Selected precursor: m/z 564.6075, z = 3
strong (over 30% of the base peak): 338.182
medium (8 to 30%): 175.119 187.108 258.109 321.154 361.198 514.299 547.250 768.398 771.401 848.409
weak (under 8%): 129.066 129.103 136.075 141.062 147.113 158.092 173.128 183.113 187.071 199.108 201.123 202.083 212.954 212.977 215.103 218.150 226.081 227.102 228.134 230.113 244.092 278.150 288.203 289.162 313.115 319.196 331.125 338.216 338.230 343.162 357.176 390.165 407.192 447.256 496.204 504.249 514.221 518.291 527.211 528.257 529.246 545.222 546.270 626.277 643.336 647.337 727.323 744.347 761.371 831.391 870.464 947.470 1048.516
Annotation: 147.113: y1; 218.150: y2; 319.196: y3; 447.256: y4; 518.291: y5; 647.337: y6; 761.371: y7; 848.409: y8; 947.470: y9; 1048.516: y10; 215.103: b2; 343.162: b3; 545.222: b5; 129.103: y1-H2O; 201.123: y2-NH3; 744.347: y7-NH3; 831.391: y8-NH3; 527.211: b5-H2O; 626.277: b6-H2O; 727.323: b7-H2O; 187.108: a2; 313.115: QDS-H2O internal; 331.125: QDS internal
Interpretation: DVQDSVTVSNEAQTAK
P(correct): 99%
Lower-ranked matches: nothing close
Mods: none
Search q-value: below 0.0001
Source protein: F-actin-capping protein subunit alpha-1 (CAPZA1, A4FUA8)
Taxon: Bos taurus

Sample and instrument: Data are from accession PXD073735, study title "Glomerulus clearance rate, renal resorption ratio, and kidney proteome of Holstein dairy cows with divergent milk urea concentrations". Sample: Bos taurus. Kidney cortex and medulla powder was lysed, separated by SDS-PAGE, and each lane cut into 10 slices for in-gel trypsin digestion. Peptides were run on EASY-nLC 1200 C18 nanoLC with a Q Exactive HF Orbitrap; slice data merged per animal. The peptides come from proteins digested with trypsin. Instrument: Q Exactive HF.